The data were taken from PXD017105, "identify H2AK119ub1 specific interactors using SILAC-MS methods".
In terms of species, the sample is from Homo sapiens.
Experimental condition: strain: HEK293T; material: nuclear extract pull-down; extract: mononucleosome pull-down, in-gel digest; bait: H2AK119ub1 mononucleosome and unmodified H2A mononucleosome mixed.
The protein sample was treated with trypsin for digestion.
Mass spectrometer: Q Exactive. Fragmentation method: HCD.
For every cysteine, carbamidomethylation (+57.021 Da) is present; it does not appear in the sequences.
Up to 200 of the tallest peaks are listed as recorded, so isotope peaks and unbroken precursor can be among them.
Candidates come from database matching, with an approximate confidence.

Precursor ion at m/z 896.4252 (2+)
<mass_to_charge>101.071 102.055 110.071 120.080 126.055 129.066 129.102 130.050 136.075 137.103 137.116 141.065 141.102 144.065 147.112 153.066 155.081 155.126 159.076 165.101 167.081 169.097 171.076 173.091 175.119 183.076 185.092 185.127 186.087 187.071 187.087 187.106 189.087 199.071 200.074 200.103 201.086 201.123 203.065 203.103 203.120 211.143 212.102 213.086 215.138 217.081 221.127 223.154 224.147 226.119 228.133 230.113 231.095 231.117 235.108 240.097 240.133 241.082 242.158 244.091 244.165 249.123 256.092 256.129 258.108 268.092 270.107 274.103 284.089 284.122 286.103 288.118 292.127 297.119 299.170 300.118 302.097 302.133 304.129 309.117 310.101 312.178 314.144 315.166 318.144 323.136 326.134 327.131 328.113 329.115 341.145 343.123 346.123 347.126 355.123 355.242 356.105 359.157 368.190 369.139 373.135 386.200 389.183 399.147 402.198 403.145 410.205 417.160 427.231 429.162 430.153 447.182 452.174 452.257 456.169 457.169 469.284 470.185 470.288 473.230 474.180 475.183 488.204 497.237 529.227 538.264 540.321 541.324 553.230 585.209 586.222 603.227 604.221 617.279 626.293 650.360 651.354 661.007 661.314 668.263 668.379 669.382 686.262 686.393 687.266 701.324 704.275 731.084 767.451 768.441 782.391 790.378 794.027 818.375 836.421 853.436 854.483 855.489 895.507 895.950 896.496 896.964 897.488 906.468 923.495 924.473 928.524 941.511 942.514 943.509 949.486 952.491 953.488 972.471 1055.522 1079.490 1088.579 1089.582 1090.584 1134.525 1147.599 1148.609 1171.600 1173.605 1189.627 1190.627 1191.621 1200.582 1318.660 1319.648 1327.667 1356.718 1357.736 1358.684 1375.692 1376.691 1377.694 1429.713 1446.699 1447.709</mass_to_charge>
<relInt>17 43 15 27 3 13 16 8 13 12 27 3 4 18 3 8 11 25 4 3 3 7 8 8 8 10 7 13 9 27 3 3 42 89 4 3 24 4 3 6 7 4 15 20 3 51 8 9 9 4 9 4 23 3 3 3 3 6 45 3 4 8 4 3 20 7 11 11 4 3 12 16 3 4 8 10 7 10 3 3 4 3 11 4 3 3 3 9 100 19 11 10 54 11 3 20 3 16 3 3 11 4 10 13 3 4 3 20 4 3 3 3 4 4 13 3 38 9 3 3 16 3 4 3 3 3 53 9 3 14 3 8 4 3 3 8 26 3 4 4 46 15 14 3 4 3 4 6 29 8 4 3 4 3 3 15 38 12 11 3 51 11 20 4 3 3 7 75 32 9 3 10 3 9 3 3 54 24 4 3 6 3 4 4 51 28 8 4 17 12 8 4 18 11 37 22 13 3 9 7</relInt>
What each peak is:
mz,ion
101.071,imm. Q
102.055,imm. E
120.080,imm. F
129.066,int(AG)
137.116,y1-H2O
155.126,y1
159.076,int(GE-CO)
169.097,int(SV-H2O)
173.091,int(EA-CO)
183.076,int(EA-H2O)
186.087,int(AN)
187.071,int(GE)
187.106,int(SV)
189.087,a2
199.071,b2-H2O
200.074,b2-H2O iso1
200.103,int(QA)
201.086,int(EA)
201.123,int(LS)
203.103,int(TE-CO)
213.086,int(TE-H2O)
217.081,b2
221.127,int(TF-CO)
224.147,y2-H2O
228.133,int(VQ)
231.095,int(TE)
235.108,int(FS)
240.097,int(EAG-H2O)
242.158,y2
249.123,int(TF)
258.108,int(EAG)
270.107,int(GET-H2O)
284.122,int(TEA-H2O)
288.118,int(GET)
299.170,int(VQA)
302.133,int(TEA)
314.144,int(QAN)
315.166,int(SVQ)
328.113,b3-H2O
329.115,b3-H2O iso1
346.123,b3
347.126,b3 iso1
355.242,y3
359.157,int(TEAG)
386.200,int(SVQA)
399.147,b4-H2O
402.198,int(SSVQ)
417.160,b4
427.231,int(QANL)
452.257,y4-NH3
456.169,b5-H2O
457.169,b5-H2O iso1
469.284,y4
470.288,y4 iso1
474.180,b5
475.183,b5 iso1
540.321,y5
541.324,y5 iso1
585.209,b6-H2O
603.227,b6
651.354,y6-NH3
668.379,y6
669.382,y6 iso1
686.262,b7-H2O
687.266,b7-H2O iso1
704.275,b7
767.451,y7
854.483,y8
855.489,y8 iso1
923.495,y9-H2O
941.511,y9
942.514,y9 iso1
943.509,y9 iso2
1088.579,y10
1089.582,y10 iso1
1090.584,y10 iso2
1189.627,y11
1190.627,y11 iso1
1191.621,y11 iso2
1318.660,y12
1375.692,y13
1376.691,y13 iso1
1377.694,y13 iso2
1429.713,y14-NH3
Top candidate: DTEAGETFSSVQANLSK[Label:13C(6)15N(2)] - 99%
Mods: a heavy SILAC label on K17 | Monoisotopic mass: 1790.8414 Da | Precursor mass error: -3.1 ppm | Intensity explained: 69% | Backbone bonds with an ion: 15 of 16 | Source protein: Replication factor C subunit 1 (RFC1, P35251) | Taxon: Homo sapiens | Precursor neutral mass: 1790.836 Da